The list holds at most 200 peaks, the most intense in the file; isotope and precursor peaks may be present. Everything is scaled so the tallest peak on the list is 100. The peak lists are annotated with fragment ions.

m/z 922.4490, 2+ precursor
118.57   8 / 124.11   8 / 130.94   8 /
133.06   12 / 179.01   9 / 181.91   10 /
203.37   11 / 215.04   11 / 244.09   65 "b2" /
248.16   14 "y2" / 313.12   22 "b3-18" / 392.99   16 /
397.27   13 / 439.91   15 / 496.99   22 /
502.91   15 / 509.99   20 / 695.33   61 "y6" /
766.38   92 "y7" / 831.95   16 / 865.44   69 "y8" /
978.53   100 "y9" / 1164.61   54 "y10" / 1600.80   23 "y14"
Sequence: DQSFTTWLVAMNTTTK
Reliability: probable
Other contenders: none close
Chemical formula: C81H126N20O27S
Calculated mass: 1842.8822 Da
Mass error: +0.7 ppm
Bonds covered: 7 of 15
Protein: Protein FAM78B (FAM78B, Q5VT40)
Location: 166-181
Measured neutral mass: 1842.883 Da
Stretches of unproven order: D1-Q2, S3-T6, M11-T14, T15-K16

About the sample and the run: This one is from Homo sapiens. Proteolytic enzyme: trypsin. For these spectra the fragmentation method was HCD.